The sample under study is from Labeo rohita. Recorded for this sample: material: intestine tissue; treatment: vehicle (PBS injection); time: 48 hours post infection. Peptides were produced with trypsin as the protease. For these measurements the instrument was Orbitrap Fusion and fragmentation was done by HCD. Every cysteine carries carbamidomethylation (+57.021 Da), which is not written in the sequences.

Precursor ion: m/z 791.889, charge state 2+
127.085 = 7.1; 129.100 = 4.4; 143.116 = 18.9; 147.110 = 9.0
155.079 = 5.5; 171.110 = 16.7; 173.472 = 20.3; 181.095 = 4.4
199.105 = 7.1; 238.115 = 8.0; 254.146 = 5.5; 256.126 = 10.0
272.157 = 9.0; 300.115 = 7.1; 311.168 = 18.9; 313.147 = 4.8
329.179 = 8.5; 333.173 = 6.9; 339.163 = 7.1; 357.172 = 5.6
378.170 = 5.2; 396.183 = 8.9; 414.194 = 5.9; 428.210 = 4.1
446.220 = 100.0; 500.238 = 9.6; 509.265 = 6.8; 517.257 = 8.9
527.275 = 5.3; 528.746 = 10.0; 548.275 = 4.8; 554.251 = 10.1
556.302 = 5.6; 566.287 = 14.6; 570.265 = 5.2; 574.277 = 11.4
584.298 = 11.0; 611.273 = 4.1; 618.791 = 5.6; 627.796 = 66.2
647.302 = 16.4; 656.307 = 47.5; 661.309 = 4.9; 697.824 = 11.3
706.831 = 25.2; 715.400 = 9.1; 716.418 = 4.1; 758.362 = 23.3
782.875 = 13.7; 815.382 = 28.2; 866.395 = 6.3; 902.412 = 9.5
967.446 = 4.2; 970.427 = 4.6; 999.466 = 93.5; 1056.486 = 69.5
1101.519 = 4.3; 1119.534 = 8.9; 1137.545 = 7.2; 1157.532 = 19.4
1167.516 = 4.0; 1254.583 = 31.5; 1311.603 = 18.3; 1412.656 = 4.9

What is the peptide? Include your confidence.
GLTGPTGPSGPSGAP[+15.9949]GEK - 0.90

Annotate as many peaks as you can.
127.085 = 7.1 [int. GP-CO]; 129.100 = 4.4 [y1-H2O]; 143.116 = 18.9 [a2]; 147.110 = 9.0 [y1]
155.079 = 5.5 [int. GP]; 171.110 = 16.7 [b2]; 173.472 = 20.3 [none]; 181.095 = 4.4 [int. PT-H2O]
199.105 = 7.1 [int. PT]; 238.115 = 8.0 [int. TGP-H2O]; 254.146 = 5.5 [b3-H2O]; 256.126 = 10.0 [int. TGP]
272.157 = 9.0 [b3]; 300.115 = 7.1 [int. P[+15.9949]GE]; 311.168 = 18.9 [b4-H2O]; 313.147 = 4.8 [int. GPTG]
329.179 = 8.5 [b4]; 333.173 = 6.9 [y3]; 339.163 = 7.1 [int. PSGP]; 357.172 = 5.6 [int. TGPT]
378.170 = 5.2 [none]; 396.183 = 8.9 [none]; 414.194 = 5.9 [none]; 428.210 = 4.1 [y4-H2O]
446.220 = 100.0 [y4]; 500.238 = 9.6 [y11++]; 509.265 = 6.8 [b6-H2O]; 517.257 = 8.9 [y5]
527.275 = 5.3 [b6]; 528.746 = 10.0 [y12++]; 548.275 = 4.8 [none]; 554.251 = 10.1 [none]
556.302 = 5.6 [a7]; 566.287 = 14.6 [b7-H2O]; 570.265 = 5.2 [y13-H2O++]; 574.277 = 11.4 [y6]
584.298 = 11.0 [b7]; 611.273 = 4.1 [none]; 618.791 = 5.6 [y14-H2O++]; 627.796 = 66.2 [y14++]
647.302 = 16.4 [y15-H2O++]; 656.307 = 47.5 [y15++]; 661.309 = 4.9 [y7]; 697.824 = 11.3 [y16-H2O++]
706.831 = 25.2 [y16++]; 715.400 = 9.1 [none]; 716.418 = 4.1 [none]; 758.362 = 23.3 [y8]
782.875 = 13.7 [prec-H2O++]; 815.382 = 28.2 [y9]; 866.395 = 6.3 [none]; 902.412 = 9.5 [y10]
967.446 = 4.2 [none]; 970.427 = 4.6 [none]; 999.466 = 93.5 [y11]; 1056.486 = 69.5 [y12]
1101.519 = 4.3 [none]; 1119.534 = 8.9 [b14-H2O]; 1137.545 = 7.2 [b14]; 1157.532 = 19.4 [y13]
1167.516 = 4.0 [none]; 1254.583 = 31.5 [y14]; 1311.603 = 18.3 [y15]; 1412.656 = 4.9 [y16]

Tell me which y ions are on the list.
y1, y3, y4, y5, y6, y7, y8, y9, y10, y11, y12, y13, y14, y15 and y16.

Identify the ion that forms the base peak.
The peak at m/z 446.220 is the ion y4, which here means the last 4 residues (PGEK), charge 1+.